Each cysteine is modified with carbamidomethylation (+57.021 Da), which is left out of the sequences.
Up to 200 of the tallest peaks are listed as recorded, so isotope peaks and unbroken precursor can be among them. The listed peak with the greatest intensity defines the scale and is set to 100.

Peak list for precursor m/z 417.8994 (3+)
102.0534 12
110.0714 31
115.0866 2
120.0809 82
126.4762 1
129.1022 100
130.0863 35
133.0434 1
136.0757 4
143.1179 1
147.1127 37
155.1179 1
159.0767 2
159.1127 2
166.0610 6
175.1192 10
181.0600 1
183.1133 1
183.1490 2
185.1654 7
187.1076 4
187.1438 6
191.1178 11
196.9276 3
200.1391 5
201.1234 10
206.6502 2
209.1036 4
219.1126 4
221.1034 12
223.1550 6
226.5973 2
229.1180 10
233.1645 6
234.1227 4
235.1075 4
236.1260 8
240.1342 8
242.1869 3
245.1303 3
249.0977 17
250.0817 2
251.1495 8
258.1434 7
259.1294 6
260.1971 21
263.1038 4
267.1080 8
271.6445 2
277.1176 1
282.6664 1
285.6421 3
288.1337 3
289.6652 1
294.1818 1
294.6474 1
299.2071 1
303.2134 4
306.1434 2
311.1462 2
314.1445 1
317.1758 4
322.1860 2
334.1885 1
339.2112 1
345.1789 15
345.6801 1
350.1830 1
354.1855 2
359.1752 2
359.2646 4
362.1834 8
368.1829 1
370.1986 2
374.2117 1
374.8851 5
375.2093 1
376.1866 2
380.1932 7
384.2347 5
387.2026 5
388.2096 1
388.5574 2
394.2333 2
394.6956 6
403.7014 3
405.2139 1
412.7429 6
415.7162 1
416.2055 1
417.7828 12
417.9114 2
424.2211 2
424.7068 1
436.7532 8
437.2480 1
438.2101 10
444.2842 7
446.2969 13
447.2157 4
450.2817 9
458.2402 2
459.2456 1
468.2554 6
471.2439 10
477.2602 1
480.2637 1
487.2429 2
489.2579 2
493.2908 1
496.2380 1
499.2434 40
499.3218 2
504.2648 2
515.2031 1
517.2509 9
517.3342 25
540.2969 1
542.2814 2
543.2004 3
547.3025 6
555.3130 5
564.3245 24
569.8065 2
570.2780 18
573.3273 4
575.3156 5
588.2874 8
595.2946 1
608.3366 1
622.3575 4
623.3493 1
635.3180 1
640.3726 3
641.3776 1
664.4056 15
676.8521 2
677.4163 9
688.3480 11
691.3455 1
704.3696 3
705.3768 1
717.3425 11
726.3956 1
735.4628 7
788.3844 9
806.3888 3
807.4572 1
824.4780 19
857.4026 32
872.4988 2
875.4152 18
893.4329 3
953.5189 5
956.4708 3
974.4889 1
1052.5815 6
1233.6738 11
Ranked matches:
- EHIHAFASVLK (prob. 0.99)
Calculated mass: 1250.6772 Da
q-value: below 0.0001
Taxon: Sordaria macrospora
Neutral mass: 1250.676 Da
Stretches of unproven order: none
Labelled peaks:
mz,ion
129.1022,y(1)-H2O
120.0809,imm(F)
499.2434,b(4)-H2O
147.1127,y(1)
130.0863,y(1)-NH3
110.0714,imm(H)
517.3342,y(5)
260.1971,y(2)
570.2780,b(5)-H2O
875.4152,b(8)-H2O
249.0977,b(2)-H2O
664.4056,y(6)
446.2969,y(4)
102.0534,a(1)
191.1178,int AF-CO
717.3425,b(6)-H2O
438.2101,b(8)-H2O^2
517.2509,b(4)
788.3844,b(7)-H2O
240.1342,int ASV-H2O
436.7532,y(8)^2
362.1834,b(3)-H2O
588.2874,b(5)
251.1495,int HI
267.1080,b(2)
380.1932,b(3)
258.1434,int ASV
223.1550,int HI-CO
259.1294,b(4)^2
394.6956,b(7)-H2O^2
374.8851,y(10)^3
447.2157,b(8)^2
219.1126,int AF
209.1036,int HA
359.2646,y(3)
187.1076,int SV
288.1337,int FAS-H2O
893.4329,b(8)
806.3888,b(7)
242.1869,y(2)-H2O
403.7014,b(7)^2
285.6421,b(5)-H2O^2
159.1127,int SV-CO
489.2579,a(4)
159.0767,int AS
322.1860,int IHA
359.1752,b(6)-H2O^2
499.3218,y(5)-H2O
872.4988,y(8)
306.1434,int FAS
493.2908,y(9)^2
974.4889,b(9)-H2O
459.2456,int HIHA
294.6474,b(5)^2
368.1829,b(6)^2
405.2139,int FASV
388.2096,int HIH

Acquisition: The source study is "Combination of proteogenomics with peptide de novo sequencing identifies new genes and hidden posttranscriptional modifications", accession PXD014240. The origin of the sample is Sordaria macrospora. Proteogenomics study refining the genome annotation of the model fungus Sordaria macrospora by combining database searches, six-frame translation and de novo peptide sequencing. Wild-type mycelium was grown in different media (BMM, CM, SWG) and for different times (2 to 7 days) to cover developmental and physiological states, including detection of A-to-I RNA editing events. Sample details: strain: R19027 (wild type); genotype: wild type; genome: PRJNA391581; material: mycelium; time: 7 days; medium: BMM liquid medium; method: trypsin digestion, pH 8. Proteins were cut into peptides with trypsin.